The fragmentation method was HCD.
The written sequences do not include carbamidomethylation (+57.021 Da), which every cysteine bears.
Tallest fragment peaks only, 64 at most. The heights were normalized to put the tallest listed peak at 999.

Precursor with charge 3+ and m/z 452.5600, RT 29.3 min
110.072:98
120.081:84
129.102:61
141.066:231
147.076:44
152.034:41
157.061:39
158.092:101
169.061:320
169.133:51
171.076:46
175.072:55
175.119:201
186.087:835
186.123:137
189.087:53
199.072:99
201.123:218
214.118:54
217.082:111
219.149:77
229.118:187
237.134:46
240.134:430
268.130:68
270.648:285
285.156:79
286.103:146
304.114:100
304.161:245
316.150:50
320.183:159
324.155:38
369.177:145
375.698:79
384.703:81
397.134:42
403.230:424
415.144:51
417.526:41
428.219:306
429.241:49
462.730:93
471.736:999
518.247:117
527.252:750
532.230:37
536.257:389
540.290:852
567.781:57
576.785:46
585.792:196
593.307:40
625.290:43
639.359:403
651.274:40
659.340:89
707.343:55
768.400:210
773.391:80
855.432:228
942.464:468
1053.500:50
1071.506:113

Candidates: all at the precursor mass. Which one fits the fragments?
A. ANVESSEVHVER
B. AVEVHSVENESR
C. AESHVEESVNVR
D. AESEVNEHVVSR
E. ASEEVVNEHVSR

A, namely ANVESSEVHVER.

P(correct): 0.90
Fragment ions: 471.74 (y8²⁺), 540.29 (y4), 186.09 (b2), 527.25 (y9-H2O²⁺), 942.46 (y8), 403.23 (y3), 639.36 (y5), 536.26 (y9²⁺), 169.06 (b2-NH3), 428.22 (y7²⁺), 270.65 (y4²⁺), 304.16 (y2), 855.43 (y7), 201.12 (internal VE-CO), 768.40 (y6), 175.12 (y1), 585.79 (y10²⁺), 229.12 (internal VE), 320.18 (y5²⁺), 286.10 (internal ESS-H2O), 186.12 (internal NV-CO), 1071.51 (y9), 217.08 (internal ES), 158.09 (a2), 304.11 (internal ESS), 199.07 (internal ES-H2O), 110.07 (imm. H), 462.73 (y8-H2O²⁺), 384.70 (y6²⁺), 285.16 (b3), 375.70 (y6-H2O²⁺), 268.13 (b3-NH3), 175.07 (internal SS), 214.12 (internal NV), 189.09 (internal ES-CO), 316.15 (internal VES), 1053.50 (y9-H2O), 576.79 (y10-H2O²⁺), 237.13 (internal VH), 147.08 (internal SS-CO), 157.06 (internal SS-H2O)